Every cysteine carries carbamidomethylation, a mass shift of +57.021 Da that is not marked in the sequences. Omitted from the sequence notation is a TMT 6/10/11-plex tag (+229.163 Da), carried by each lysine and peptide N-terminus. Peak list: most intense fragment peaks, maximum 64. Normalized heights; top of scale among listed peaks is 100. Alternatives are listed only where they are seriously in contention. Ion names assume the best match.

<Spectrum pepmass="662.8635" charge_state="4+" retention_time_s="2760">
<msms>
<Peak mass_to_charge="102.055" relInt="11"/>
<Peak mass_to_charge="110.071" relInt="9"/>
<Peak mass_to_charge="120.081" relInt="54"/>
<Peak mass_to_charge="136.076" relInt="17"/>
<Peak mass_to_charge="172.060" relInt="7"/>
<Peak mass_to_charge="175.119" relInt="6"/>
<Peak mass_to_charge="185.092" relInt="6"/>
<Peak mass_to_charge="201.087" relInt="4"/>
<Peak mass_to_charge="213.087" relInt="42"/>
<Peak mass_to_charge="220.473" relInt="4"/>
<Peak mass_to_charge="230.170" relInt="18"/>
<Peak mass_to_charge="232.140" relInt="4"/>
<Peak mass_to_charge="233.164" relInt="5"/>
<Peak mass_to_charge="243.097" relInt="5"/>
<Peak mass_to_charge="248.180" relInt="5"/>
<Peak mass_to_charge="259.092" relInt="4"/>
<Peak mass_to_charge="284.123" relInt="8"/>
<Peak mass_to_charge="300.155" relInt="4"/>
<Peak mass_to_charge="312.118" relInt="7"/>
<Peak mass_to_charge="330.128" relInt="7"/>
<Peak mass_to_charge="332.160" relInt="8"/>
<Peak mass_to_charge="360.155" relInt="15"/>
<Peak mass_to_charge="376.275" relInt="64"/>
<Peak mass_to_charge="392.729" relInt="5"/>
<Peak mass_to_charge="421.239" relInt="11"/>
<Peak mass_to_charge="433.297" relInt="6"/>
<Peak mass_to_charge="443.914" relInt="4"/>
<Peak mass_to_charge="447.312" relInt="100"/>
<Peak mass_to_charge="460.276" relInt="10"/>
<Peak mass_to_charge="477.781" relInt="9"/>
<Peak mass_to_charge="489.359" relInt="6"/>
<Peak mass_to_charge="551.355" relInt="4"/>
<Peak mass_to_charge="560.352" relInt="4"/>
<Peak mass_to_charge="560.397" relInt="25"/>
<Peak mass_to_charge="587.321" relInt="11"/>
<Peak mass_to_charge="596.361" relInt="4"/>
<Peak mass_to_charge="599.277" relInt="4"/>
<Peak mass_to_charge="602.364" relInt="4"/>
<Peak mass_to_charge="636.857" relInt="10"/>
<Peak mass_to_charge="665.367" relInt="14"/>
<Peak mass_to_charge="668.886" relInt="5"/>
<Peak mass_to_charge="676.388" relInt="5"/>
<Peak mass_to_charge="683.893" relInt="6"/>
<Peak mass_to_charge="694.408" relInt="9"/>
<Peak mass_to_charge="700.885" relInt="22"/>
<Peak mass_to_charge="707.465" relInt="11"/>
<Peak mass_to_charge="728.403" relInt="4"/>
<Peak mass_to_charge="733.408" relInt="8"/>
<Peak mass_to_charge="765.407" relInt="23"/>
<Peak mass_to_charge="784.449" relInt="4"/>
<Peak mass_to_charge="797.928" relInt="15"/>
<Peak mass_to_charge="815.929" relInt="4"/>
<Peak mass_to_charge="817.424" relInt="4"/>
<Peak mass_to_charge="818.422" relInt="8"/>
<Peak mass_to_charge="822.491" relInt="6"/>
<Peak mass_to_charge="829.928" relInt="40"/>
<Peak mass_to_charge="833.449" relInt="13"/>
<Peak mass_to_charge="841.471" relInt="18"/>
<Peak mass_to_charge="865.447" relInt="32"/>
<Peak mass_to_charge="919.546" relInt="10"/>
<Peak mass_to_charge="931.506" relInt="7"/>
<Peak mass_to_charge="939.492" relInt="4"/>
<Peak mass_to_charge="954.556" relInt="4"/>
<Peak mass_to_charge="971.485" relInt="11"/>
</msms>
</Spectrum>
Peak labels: {"102.06": "Imm-E", "120.08": "Imm-F", "136.08": "Imm-Y", "185.09": "PD-CO internal", "201.09": "AE internal", "213.09": "PD internal", "230.17": "cleaved tag", "259.09": "EE internal", "284.12": "APD internal", "312.12": "AEE-H2O internal", "330.13": "AEE internal", "360.16": "PDF internal", "376.28": "y1", "447.31": "y2", "460.28": "y6++", "560.40": "y3", "587.32": "b5++", "636.86": "b6++", "665.37": "b7++", "700.89": "b8++", "707.47": "y4", "765.41": "b9++", "822.49": "y5", "829.93": "b10++", "865.45": "b11++", "919.55": "y6", "971.49": "b13++"}
ID: KYEFM[+15.9949]VGAEEAPDFLAK (prob. 99%)
Mods: oxidation on M5
Share of listed intensity explained: 72%
Bonds covered: 12 of 16
Source protein: GAK system XXXCH domain-containing protein (DQK91_12515, A0A6P1ZH89)
Residues: 8-24
Species: Oceanidesulfovibrio marinus

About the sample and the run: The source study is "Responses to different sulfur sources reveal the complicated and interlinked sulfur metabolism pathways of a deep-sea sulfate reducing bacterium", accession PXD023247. Sampled organism(s): Oceanidesulfovibrio marinus. The sample: run type: fraction series; strain: CS1; material: cells. Proteins were cut into peptides with trypsin. Instrument and fragmentation method: Q Exactive Plus, HCD.